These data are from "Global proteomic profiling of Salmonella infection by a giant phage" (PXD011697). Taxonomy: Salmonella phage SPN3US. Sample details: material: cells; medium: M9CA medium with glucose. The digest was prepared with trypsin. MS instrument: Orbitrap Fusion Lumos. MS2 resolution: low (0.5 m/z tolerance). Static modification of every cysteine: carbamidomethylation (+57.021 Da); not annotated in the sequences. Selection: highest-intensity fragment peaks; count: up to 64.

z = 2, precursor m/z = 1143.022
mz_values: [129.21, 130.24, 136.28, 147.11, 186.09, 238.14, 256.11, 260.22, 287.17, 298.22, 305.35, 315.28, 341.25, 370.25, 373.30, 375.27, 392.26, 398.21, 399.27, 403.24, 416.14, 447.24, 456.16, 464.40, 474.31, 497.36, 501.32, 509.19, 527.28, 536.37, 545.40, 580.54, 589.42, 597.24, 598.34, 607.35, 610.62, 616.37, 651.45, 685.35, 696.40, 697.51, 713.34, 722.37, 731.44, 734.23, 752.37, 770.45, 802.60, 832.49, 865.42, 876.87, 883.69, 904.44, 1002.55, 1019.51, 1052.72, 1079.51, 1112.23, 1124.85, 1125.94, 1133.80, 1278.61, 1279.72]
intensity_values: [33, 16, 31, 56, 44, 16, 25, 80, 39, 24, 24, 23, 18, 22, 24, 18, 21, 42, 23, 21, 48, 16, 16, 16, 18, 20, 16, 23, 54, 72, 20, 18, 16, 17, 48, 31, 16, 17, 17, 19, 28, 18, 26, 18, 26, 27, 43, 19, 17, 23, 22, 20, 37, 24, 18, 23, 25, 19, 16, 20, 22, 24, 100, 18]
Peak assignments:
129.21 → y1-H2O
136.28 → imm. Y
147.11 → y1
260.22 → y2
375.27 → y3
398.21 → b4-H2O
416.14 → b4
527.28 → b5-H2O
598.34 → b6-H2O
616.37 → b6
696.40 → y11(2+)
713.34 → b7-H2O
731.44 → b7
832.49 → y6
1278.61 → y10
1279.72 → y10 isotope
Putative peptide: ETGQEADYLPEGYRWDDLK, confident
Intensity explained: 37%
Precursor neutral mass: 2284.029 Da
Order taken from the database: E1-Q4, E5-A6, P10-Y13, R14-D16